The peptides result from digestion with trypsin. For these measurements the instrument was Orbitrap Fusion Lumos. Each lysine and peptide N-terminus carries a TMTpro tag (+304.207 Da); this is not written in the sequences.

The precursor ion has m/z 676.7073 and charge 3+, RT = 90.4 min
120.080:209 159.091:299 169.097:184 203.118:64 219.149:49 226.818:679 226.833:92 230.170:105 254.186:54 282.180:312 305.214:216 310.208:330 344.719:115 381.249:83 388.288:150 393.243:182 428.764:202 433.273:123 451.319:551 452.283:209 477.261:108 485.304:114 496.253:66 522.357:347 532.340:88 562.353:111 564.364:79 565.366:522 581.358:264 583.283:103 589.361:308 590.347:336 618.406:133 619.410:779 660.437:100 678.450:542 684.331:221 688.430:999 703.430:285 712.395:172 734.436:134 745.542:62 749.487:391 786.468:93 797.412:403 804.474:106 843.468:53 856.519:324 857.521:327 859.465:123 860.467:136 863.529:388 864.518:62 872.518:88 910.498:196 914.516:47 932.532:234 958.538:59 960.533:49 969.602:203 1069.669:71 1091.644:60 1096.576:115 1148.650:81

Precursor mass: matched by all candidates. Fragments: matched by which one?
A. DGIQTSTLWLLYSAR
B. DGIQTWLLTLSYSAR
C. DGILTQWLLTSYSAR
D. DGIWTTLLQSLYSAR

Pick C, DGILTQWLLTSYSAR.

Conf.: 99%
Peak annotations: 159.091: imm(W); 305.214: intact tag; 477.261: b2; 496.253: y4; 562.353: a3; 583.283: y5; 590.347: b3; 684.331: y6; 703.430: b4; 786.468: b5-H2O; 797.412: y7; 804.474: b5; 910.498: y8; 914.516: b6-H2O; 932.532: b6; 1096.576: y9
Probable co-eluting peptide: QVGVPALVVFM[Oxidation]NK (3+, m/z 676.07): 451.319: y1; 532.340: b2; 565.366: y2; 589.361: b3; 688.430: b4; 712.395: y3; 856.519: b6; 859.465: y4; 958.538: y5; 969.602: b7